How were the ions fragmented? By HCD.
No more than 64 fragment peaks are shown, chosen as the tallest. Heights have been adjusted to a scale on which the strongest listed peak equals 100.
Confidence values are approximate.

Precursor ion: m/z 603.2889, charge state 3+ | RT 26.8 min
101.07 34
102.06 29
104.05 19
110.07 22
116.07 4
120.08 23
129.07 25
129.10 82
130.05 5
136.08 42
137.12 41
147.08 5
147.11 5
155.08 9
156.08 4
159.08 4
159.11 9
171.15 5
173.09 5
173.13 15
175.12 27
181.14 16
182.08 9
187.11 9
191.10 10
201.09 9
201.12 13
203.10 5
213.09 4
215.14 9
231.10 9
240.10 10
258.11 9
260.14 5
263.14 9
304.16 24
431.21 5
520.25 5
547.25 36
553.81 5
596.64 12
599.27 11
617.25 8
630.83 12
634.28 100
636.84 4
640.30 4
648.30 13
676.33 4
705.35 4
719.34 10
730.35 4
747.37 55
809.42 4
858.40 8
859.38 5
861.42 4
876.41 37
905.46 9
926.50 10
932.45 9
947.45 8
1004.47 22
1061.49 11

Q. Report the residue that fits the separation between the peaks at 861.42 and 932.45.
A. Observed difference: 71.03. Matching residue: alanine (A). Residue mass: 71.04.

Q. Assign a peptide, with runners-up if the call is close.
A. M(ox)KAVTEQGAELSNEER
Confidence: very high
Alternative assignments: none close

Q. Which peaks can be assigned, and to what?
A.
m/z 101.07: Q immonium
m/z 102.06: E immonium
m/z 104.05: M immonium
m/z 175.12: y1
m/z 240.10: internal GAE-H2O
m/z 258.11: internal GAE
m/z 304.16: y2
m/z 431.21: b8²⁺
m/z 547.25: y4
m/z 617.25: y5-NH3
m/z 634.28: y5
m/z 676.33: b6
m/z 730.35: y6-NH3
m/z 747.37: y6
m/z 858.40: y7-H2O
m/z 859.38: y7-NH3
m/z 861.42: b8
m/z 876.41: y7
m/z 932.45: b9
m/z 947.45: y8
m/z 1004.47: y9
m/z 1061.49: b10

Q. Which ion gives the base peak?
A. m/z 634.28 is identified as y5, representing the last 5 residues (SNEER), charge 1+.

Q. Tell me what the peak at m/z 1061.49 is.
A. m/z 1061.49 represents b10, namely the first 10 residues (MKAVTEQGAE), charge 1+.

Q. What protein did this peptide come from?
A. 14-3-3 protein theta (YWHAQ, P27348), residues 26 to 41.

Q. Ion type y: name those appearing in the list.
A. y1, y2, y4, y5, y6, y7, y8 and y9.